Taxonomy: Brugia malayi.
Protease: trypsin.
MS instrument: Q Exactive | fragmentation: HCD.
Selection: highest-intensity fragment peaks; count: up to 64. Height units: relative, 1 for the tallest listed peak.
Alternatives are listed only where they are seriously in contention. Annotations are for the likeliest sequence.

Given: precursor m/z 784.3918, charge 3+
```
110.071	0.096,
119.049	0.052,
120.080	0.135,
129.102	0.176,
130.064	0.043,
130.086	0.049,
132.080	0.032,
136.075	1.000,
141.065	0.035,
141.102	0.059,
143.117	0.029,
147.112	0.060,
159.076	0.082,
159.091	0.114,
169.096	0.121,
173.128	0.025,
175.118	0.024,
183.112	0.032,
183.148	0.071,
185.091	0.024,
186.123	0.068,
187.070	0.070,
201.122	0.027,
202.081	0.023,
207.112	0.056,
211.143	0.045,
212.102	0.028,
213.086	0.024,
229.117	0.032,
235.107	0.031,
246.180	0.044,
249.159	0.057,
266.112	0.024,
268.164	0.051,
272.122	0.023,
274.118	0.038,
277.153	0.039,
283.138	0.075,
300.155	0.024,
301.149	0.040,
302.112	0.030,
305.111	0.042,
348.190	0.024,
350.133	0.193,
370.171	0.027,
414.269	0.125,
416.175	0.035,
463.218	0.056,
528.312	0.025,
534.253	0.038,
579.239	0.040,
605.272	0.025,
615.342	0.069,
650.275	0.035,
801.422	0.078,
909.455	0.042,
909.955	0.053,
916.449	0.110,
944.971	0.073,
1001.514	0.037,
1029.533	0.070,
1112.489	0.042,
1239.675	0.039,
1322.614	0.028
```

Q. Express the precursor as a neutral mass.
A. A neutral mass of 2350.154 Da follows from (m/z − 1.00728) × 3.

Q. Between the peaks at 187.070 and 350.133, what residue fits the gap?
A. Gap: 163.063 | Match: tyrosine (Y) | Residue mass: 163.063

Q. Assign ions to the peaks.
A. {"147.112": "y1 +K", "246.180": "y2 +V", "414.269": "y4 +PA", "528.312": "y5 +N", "615.342": "y6 +S", "801.422": "y7 +W", "916.449": "y8 +D", "1029.533": "y9 +L", "1239.675": "y11 +PI", "909.455": "y16++", "944.971": "y17++ +A", "1001.514": "y18++ +L", "187.070": "b2 +DA", "350.133": "b3 +Y", "463.218": "b4 +L", "534.253": "b5 +A", "1112.489": "b10", "605.272": "b11++ +P", "1322.614": "b12 +I", "129.102": "y1-H2O", "130.086": "y1-NH3", "159.076": "a2", "141.102": "int PA-CO", "169.096": "int PA", "183.148": "int PI-CO", "185.091": "int DP-CO", "186.123": "int GK", "201.122": "int LD-CO", "202.081": "int SN", "207.112": "int AY-CO", "211.143": "int PI", "212.102": "int NP", "213.086": "int DP", "229.117": "int LD", "235.107": "int AY", "249.159": "int YL-CO", "268.164": "int PAV", "274.118": "int WS", "277.153": "int YL", "283.138": "int NPA", "301.149": "int DGK", "302.112": "int DW", "348.190": "int AYL", "370.171": "int SNPA", "416.175": "int DGKD", "136.075": "Y immonium", "159.091": "W immonium", "909.955": "y16++ M+1"}

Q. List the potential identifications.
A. DAYLAYDGKDPILDWSNPAVK
Estimated probability: 0.99
Competing matches: none close

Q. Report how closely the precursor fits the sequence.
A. The error is +2.3 ppm, given a calculated m/z of 784.3900.